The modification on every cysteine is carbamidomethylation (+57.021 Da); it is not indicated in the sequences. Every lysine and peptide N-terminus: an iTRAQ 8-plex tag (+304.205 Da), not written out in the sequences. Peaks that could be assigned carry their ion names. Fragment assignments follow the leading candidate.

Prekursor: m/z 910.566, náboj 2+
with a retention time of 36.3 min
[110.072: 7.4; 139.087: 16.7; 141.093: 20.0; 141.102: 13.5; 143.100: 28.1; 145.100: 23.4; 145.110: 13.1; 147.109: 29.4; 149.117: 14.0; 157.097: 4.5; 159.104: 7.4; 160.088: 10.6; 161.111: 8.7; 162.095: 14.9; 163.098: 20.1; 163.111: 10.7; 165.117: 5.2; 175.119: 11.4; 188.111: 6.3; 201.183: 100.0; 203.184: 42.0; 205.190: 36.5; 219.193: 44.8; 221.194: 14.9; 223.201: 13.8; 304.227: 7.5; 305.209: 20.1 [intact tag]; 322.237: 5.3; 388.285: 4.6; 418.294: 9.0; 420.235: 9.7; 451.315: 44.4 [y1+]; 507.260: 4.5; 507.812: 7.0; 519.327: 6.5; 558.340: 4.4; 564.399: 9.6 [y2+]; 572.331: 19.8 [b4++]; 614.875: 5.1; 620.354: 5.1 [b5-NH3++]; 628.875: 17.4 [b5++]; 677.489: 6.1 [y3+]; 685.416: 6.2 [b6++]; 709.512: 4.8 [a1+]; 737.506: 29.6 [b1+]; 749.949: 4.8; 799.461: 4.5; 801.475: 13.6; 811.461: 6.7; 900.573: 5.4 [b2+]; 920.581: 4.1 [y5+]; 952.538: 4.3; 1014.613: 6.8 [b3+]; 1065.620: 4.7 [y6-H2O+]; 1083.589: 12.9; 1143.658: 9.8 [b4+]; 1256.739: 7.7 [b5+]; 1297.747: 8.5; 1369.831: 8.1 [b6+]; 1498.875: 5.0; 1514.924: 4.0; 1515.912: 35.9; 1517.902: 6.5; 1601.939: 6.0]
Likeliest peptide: KYNELLK
Confidence: secure, 99%
Could also be: none
Molecular formula: C63[13C]21H142N19[15N]3O21; Monoisotopic mass: 1819.1335 Da; Share of listed intensity explained: 23%; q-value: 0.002; From protein: Clusterin (CLU, P10909); Residues: 340-346; Organism: Homo sapiens

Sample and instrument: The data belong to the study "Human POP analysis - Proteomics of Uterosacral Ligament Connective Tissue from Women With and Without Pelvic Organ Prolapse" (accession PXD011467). Sample species: Homo sapiens. Sample details: material: uterosacral ligament connective tissue. Digest: trypsin. Mass spectrometer: Q Exactive.